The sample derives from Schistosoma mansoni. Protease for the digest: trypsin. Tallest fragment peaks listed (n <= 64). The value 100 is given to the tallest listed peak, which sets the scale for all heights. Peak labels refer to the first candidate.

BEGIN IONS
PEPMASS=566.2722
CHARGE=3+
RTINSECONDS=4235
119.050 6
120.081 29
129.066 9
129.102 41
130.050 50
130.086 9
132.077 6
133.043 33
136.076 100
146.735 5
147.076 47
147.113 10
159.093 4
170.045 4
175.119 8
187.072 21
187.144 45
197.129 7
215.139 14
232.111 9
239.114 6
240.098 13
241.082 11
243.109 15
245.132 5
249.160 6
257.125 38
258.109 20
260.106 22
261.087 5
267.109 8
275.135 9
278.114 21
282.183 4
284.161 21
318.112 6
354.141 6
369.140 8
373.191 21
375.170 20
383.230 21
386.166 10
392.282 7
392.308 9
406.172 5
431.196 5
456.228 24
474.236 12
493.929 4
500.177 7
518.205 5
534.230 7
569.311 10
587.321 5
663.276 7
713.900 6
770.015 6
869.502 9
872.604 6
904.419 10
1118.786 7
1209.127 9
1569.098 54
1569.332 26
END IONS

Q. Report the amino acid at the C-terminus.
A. Q, glutamine.

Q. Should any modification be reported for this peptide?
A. Yes, the following: carbamidomethylation on C3.

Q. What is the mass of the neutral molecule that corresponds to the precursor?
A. Neutral mass: 1695.795 Da; formula: (m/z − 1.00728) × 3.

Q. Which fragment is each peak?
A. 147.076 y1 | 275.135 y2 | 215.139 b2 | 375.170 b3 | 474.236 b4 | 587.321 b5 | 904.419 b8 | 129.066 y1-18 | 130.050 y1-17 | 257.125 y2-18 | 258.109 y2-17 | 386.166 y3-17 | 663.276 y5-17 | 197.129 b2-18 | 456.228 b4-18 | 569.311 b5-18 | 187.144 a2 | 318.112 int MGE | 373.191 int LC[Carbamidomethyl]V | 406.172 int YNQ | 431.196 int LMGE | 534.230 int YNQQ | 133.043 imm(C(cam)) | 136.076 imm(Y)

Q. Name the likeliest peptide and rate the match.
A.
1. TLC[Carbamidomethyl]VLMGEIYNQQQ [99%]

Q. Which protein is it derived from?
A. Annexin B22 (Smp_074150, C4QH88), residues 352 to 365 (not unique: other genes encoding it, 1).

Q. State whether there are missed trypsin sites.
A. The peptide contains none.

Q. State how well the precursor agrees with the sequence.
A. Computed m/z 566.2726, giving -0.7 ppm error.

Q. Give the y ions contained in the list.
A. y1 and y2.